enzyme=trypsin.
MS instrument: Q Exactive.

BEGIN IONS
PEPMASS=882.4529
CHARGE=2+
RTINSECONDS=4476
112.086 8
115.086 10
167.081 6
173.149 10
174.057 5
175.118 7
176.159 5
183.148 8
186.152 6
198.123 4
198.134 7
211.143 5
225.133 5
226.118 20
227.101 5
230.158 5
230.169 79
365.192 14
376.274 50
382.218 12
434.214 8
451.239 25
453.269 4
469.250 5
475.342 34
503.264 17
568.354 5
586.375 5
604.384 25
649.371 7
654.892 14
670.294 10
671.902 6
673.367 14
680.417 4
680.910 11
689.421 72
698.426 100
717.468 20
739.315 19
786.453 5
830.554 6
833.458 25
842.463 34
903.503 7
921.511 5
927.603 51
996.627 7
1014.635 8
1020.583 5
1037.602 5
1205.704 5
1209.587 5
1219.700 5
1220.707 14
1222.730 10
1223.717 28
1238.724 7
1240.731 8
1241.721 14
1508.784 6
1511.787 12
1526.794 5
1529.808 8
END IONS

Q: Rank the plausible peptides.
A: {"(ac)-MDPQRS(ph)PLLEVK(tmt)": 0.99}

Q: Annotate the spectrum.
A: tag ion 230.169 | y10-H3PO4++ 689.421 | y6 927.603 | y1 376.274 | y2 475.342 | y3 604.384 | p-H3PO4++ 833.458 | y4 717.468 | b6-H3PO4 739.315 | int. PQR 382.218 | b5 670.294 | imm R-NH3 112.086 | y7-H3PO4 996.627 | y5 830.554 | b1 174.057 | y3-H2O 586.375 | int. PLLE 453.269

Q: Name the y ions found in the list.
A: y1, y2, y3, y4, y5 and y6.

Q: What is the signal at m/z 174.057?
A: mz=174.057; ion=b1; description=the first residue (M), charge 1+